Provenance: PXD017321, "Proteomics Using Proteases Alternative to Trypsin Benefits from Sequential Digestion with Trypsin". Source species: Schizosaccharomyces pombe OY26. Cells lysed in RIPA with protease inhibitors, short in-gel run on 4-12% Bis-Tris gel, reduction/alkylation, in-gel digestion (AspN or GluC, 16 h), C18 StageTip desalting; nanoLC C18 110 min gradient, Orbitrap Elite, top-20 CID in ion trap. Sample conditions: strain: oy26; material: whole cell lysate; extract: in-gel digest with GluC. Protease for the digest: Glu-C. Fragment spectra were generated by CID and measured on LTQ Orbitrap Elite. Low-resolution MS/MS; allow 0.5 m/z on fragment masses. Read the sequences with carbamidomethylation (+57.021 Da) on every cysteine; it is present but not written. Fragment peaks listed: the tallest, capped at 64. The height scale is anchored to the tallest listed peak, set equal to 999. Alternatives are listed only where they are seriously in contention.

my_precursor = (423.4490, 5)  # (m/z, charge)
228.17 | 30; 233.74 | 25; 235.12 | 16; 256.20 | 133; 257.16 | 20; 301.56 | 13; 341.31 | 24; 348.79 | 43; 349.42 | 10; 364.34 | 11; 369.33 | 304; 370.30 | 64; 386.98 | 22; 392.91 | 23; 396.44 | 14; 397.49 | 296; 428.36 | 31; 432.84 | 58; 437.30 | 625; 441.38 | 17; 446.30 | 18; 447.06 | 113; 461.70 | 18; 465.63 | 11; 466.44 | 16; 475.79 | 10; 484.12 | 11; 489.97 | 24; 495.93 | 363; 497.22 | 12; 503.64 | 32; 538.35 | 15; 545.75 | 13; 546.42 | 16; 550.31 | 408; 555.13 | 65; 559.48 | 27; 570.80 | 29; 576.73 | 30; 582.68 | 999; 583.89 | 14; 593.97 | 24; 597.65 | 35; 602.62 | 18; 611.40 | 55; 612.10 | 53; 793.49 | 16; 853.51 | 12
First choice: RVLPYYKSTIVPHILKGE - very high
Calculated monoisotopic mass: 2112.2095 Da; Backbone bonds with an ion: 10 of 17; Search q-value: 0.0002
Matched peaks:
228.17 | 30 a2+; 233.74 | 25 b4++; 235.12 | 16 none; 256.20 | 133 b2+; 257.16 | 20 none; 301.56 | 13 none; 341.31 | 24 a3+; 348.79 | 43 y6++; 349.42 | 10 none; 364.34 | 11 none; 369.33 | 304 b3+; 370.30 | 64 b3+ isotope; 386.98 | 22 none; 392.91 | 23 none; 396.44 | 14 none; 397.49 | 296 y7++; 428.36 | 31 y4-H2O+; 432.84 | 58 none; 437.30 | 625 none; 441.38 | 17 none; 446.30 | 18 none; 447.06 | 113 y8++; 461.70 | 18 none; 465.63 | 11 none; 466.44 | 16 none; 475.79 | 10 none; 484.12 | 11 none; 489.97 | 24 none; 495.93 | 363 y13+++; 497.22 | 12 none; 503.64 | 32 y9++; 538.35 | 15 none; 545.75 | 13 none; 546.42 | 16 none; 550.31 | 408 y14+++; 555.13 | 65 b9++; 559.48 | 27 y5+; 570.80 | 29 none; 576.73 | 30 none; 582.68 | 999 y15+++; 583.89 | 14 none; 593.97 | 24 none; 597.65 | 35 y11++; 602.62 | 18 none; 611.40 | 55 none; 612.10 | 53 none; 793.49 | 16 none; 853.51 | 12 none